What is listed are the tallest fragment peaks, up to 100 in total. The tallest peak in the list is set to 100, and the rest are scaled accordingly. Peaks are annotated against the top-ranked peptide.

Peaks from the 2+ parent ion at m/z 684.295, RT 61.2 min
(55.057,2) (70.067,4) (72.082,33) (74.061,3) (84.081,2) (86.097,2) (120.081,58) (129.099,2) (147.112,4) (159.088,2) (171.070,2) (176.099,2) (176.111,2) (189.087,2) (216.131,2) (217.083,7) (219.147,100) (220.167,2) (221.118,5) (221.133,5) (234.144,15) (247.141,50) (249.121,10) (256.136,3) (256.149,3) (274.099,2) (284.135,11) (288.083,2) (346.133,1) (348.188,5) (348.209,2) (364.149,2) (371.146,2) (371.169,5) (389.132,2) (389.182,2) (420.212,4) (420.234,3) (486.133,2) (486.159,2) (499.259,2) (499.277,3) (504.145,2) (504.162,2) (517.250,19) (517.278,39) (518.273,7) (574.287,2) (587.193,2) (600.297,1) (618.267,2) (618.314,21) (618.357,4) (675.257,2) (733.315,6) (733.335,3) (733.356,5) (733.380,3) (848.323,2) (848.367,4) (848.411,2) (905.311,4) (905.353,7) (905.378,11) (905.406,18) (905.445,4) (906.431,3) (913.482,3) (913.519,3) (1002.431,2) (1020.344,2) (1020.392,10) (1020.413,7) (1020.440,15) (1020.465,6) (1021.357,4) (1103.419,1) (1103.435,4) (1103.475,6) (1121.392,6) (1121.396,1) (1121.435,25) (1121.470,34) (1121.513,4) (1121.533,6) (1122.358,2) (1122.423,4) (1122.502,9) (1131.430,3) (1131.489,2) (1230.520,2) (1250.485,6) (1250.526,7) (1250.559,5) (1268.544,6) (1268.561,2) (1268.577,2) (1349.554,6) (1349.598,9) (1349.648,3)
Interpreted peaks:
ion	m/z
P immonium	70.067
V immonium	72.082
T immonium	74.061
K-NH3 immonium	84.081
F immonium	120.081
y1-H2O	129.099
y1	147.112
internal TD-CO	189.087
y2-H2O	216.131
internal TD	217.083
a2	219.147
y2	234.144
b2	247.141
internal FT	249.121
internal TDG	274.099
internal PW	284.135
internal DGD	288.083
internal FTD-H2O	346.133
b3	348.188
internal FTD	364.149
internal PWS	371.169
internal TDGD	389.132
y3	420.234
y4-H2O	499.259
y4	517.278
y4 iso1	518.273
y5-H2O	600.297
y5	618.314
y6	733.356
y7	848.367
y8	905.406
y9-H2O	1002.431
y9	1020.440
y10-H2O	1103.475
y10	1121.470
y11-H2O	1250.526
y11	1268.544
Likeliest peptide: VFTDGDDTPWSK
P(correct): 99%
Theoretical neutral mass: 1366.6041 Da; Bonds covered: 11 of 11; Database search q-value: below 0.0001; Source protein: Glycerol dehydratase (Lreu_1747, A5VMB2); Protein positions: 232-243; Stretches of unproven order: none

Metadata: The study characterizes membrane vesicles shed by Lactobacillus species and compares the protein content of purified vesicles with that of the producing cell pellets. Vesicles and pellets were harvested at 60 h from anaerobic MRS cultures in biological triplicate and analysed by shotgun proteomics. Recorded for this sample: organism: Lactobacillus reuteri; strain: ATCC 23272; material: cell pellet; time: 60 h growth; medium: MRS broth, anaerobic. The proteins were cleaved with trypsin. Mass spectrometer used: TripleTOF 5600.